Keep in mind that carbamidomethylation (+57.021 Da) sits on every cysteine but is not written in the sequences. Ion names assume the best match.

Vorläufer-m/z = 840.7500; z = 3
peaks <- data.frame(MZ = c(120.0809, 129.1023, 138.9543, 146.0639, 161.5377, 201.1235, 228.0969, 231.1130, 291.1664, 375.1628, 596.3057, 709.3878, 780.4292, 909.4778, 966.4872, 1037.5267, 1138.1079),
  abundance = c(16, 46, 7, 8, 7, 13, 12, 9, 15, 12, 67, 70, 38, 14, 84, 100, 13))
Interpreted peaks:
ion	m/z
y11	1037.53
y10	966.49
y7	709.39
y6	596.31
y1-H2O	129.10
y8	780.43
imm F	120.08
y3	291.17
y9	909.48
internal-IS	201.12
b3-H2O	228.10
b4-H2O	375.16
Top hit: GSTFQNTYNLKDIAGEAISFASGK with an M+1 precursor (fairly high)
Mods: none
Calculated mass: 2518.2340 Da
Cleavages seen: 7 of 23
Order not shown by the fragments: G1-I13, S19-A21, S22-K24

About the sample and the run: The sample was obtained from Homo sapiens. The peptides come from proteins digested with trypsin. Fragmentation by HCD.